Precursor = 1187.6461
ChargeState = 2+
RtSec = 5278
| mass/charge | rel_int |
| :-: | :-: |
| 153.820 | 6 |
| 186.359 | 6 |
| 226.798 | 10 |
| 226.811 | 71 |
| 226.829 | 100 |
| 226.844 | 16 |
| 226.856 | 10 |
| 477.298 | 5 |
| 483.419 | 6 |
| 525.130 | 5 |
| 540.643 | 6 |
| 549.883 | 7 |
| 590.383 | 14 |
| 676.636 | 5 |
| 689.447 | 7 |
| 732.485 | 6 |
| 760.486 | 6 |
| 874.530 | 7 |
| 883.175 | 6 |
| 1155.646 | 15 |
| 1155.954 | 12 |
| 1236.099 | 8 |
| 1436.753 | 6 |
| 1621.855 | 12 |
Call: [TMTpro]-TALVANPWQLGNVAAM[Oxidation]LER
Confidence: probable
Mods: a TMTpro tag on the N-terminus and oxidation on M16; Formula: C99[13C]7H173N27[15N]2O30S; Theoretical neutral mass: 2373.2799 Da; Precursor error: -1.0 ppm; Explained intensity: 17%; Cleavages seen: 5 of 18; Stretches of unproven order: T1-A2, P7-R19
Assigned peaks:
- b2, 477.298
- b3, 590.383
- b4, 689.447
- b5, 760.486
- b6, 874.530
- parent-CH4SO++, 1155.646
- y13-CH4SO, 1436.753

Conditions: The enzyme used for digestion was trypsin. Instrument of acquisition: Orbitrap Fusion Lumos.